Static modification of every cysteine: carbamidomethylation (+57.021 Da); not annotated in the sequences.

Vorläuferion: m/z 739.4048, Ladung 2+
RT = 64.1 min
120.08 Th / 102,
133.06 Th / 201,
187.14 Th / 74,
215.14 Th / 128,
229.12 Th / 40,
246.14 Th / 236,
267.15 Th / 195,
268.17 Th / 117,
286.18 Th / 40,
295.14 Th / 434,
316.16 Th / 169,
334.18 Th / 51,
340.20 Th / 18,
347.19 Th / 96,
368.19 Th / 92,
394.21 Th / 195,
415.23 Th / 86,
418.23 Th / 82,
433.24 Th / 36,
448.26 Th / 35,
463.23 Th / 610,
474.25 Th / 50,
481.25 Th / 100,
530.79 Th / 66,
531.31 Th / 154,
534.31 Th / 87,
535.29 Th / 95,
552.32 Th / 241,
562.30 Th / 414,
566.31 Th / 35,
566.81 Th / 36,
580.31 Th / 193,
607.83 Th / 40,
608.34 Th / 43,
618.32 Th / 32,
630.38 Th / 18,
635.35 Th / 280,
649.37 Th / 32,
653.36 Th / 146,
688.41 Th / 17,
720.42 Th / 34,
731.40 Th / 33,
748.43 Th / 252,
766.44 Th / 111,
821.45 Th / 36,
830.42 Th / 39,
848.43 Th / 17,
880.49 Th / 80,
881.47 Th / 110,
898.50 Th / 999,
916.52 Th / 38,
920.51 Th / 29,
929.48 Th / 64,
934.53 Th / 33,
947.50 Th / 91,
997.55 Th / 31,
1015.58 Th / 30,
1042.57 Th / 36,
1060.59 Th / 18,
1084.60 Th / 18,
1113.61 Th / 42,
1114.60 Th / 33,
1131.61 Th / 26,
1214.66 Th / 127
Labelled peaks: 133.06 (y1), 246.14 (y2), 347.19 (y3), 418.23 (y4), 531.31 (y5), 630.38 (y6), 898.50 (y9), 1084.60 (y11), 295.14 (b2), 394.21 (b3), 481.25 (b4), 580.31 (b5), 848.43 (b8), 947.50 (b9), 1060.59 (b10), 1131.61 (b11), 229.12 (y2-NH3), 880.49 (y9-H2O), 881.47 (y9-NH3), 463.23 (b4-H2O), 562.30 (b5-H2O), 830.42 (b8-H2O), 929.48 (b9-H2O), 1042.57 (b10-H2O), 1113.61 (b11-H2O), 1114.60 (b11-NH3), 1214.66 (b12-H2O), 267.15 (a2), 552.32 (a5), 187.14 (TL-CO internal), 215.14 (TL internal), 268.17 (VSV-H2O internal), 286.18 (VSV internal), 316.16 (FVS-H2O internal), 334.18 (FVS internal), 368.19 (VPGN internal), 433.24 (FVSV internal), 120.08 (immonium F)
Best candidate: FFVSVPGNVLATLN, 99%
Modified residues: none; Formula: C70H108N16O19; Matched intensity: 77%; Cleavages seen: 10 of 13; From protein: C-Jun-amino-terminal kinase-interacting protein 3 (MAPK8IP3, Q9UPT6); Protein positions: 1241-1254; Taxon: Homo sapiens; Stretches of unproven order: P6-N8

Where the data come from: Origin (species): Homo sapiens. Fragmentation was done with HCD.